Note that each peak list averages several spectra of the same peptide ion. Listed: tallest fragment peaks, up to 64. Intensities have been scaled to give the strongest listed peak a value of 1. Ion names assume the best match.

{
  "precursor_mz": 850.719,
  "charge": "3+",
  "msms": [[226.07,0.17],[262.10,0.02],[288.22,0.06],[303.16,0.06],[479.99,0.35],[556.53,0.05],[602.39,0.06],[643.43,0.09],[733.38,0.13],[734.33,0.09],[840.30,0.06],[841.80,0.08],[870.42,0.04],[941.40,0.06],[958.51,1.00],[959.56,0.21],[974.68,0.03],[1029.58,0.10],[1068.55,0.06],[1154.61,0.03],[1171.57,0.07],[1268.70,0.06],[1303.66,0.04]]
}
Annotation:
mz,ion
288.22,y(2)
479.99,y(8)++
602.39,y(5)
733.38,y(6)
870.42,b(8)
958.51,y(8)
959.56,y(8) isotope
1029.58,y(9)
Sequence: SFGAMQTFNSSEM(ox)SAPQMQSVLR
Reliability: 45%
Not ruled out: SFGAM(ox)QTFNSSEMSAPQMQSVLR (confidence 45%)
Protein's organism: Escherichia coli

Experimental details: Sample origin: Escherichia coli. The method of fragmentation was HCD. Low-resolution MS/MS; allow 0.5 m/z on fragment masses.